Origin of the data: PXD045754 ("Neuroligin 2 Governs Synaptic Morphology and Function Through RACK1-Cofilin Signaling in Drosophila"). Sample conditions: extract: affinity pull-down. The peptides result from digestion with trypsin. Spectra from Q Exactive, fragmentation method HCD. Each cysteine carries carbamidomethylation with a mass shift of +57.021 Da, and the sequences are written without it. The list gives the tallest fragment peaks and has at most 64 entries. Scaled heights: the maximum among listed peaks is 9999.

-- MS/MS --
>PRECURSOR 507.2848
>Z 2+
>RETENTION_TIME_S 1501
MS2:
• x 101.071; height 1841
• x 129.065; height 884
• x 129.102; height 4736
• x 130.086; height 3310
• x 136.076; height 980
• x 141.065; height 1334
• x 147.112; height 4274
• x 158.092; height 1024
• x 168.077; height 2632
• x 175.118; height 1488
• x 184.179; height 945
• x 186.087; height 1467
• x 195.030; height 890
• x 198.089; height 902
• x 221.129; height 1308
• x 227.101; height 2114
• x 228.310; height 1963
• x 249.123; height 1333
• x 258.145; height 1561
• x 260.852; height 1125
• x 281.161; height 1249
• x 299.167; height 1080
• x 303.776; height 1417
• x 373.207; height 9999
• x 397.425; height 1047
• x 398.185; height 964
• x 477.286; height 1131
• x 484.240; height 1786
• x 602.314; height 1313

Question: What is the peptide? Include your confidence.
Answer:
1. QGIITQPEK (high)

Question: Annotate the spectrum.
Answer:
| m/z | ion |
|---|---|
| 373.207 | y3 |
| 129.102 | y1-H2O |
| 147.112 | y1 |
| 130.086 | y1-NH3 |
| 168.077 | b2-H2O |
| 227.101 | internal-PE |
| 101.071 | a1 |
| 484.240 | y4-NH3 |
| 258.145 | y2-H2O |
| 186.087 | b2 |
| 602.314 | y5 |
| 281.161 | b3-H2O |
| 299.167 | b3 |
| 158.092 | a2 |

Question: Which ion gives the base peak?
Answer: m/z 373.207 is due to y3, that is, the last 3 residues (PEK), charge 1+.

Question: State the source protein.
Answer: Rab32, isoform B (Rab32, A1Z7S3), residues 608 to 616.

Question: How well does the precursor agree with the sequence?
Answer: Theoretical m/z 507.2849; mass error -0.3 ppm.

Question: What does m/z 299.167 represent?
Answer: m/z 299.167 is identified as b3, representing the first 3 residues (QGI), charge 1+.